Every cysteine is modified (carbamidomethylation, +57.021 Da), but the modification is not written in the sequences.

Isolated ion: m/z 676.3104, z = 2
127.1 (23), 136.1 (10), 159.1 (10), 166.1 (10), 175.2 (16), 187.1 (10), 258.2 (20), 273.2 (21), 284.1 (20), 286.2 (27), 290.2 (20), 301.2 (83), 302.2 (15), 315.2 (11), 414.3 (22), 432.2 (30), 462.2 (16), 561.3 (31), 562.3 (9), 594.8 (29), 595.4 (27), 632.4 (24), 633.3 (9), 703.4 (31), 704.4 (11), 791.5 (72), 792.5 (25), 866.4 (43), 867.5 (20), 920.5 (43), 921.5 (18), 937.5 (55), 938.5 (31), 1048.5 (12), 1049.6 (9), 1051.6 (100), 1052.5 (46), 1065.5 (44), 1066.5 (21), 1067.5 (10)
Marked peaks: y1 = 175.2, y7 = 791.5, y8 = 920.5, y9 = 1051.6, y10^2 = 594.8, b2 = 301.2, b3 = 432.2, b4 = 561.3, b9 = 1048.5, y2-H2O = 286.2, b3-H2O = 414.3, a2 = 273.2, b4+i = 562.3, y7+i = 792.5, y8+i = 921.5, b9+i = 1049.6, y9+i = 1052.5
Likeliest peptide: YHMEPFSVGER, 99%
Calculated mass: 1350.6027 Da
Precursor mass error: +2.6 ppm
From protein: Exosome complex component Rrp41 (rrp41, A9A5C9)
Protein positions: 79-89
Taxon: Nitrosopumilus maritimus

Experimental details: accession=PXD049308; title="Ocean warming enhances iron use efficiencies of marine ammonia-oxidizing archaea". The biological source of the sample is Nitrosopumilus maritimus SCM1. Recorded for this sample: strain: SCM1; material: whole cells; medium: trace metal clean medium with 1 mM ammonia. The proteins had been digested by trypsin. The mass spectrometer was Orbitrap Fusion. Low-resolution MS/MS; allow 0.5 m/z on fragment masses.